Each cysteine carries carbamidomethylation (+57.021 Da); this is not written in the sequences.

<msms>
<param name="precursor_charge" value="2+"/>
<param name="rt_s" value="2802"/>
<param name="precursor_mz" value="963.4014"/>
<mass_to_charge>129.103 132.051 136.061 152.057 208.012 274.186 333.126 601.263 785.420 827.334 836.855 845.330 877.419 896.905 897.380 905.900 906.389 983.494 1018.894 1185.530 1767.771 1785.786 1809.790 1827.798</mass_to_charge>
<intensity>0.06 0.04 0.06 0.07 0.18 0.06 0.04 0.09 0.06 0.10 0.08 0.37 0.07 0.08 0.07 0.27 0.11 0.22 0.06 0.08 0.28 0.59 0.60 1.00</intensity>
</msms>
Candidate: EREADEDS[+79.9663]EPEREVR - probable, 90%
Mass error: +4.3 ppm | Cleavages seen: 4 of 14 | Protein match: Ubiquitin carboxyl-terminal hydrolase 39 (Usp39, Q3TIX9) | Protein positions: 74-88 | Taxon: Mus musculus | Observed mass: 1924.788 Da | Order not fixed by the main ion series: E1-D5, E6-D7, S8-E9, P10-E13, V14-R15
Assignments: y2 274.186, y6 785.420, b5 601.263, b7 845.330, y8-H3PO4 983.494

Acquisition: The sample under study is from Mus musculus. Proteins were subjected to digestion with trypsin. Instrument: Q Exactive HF.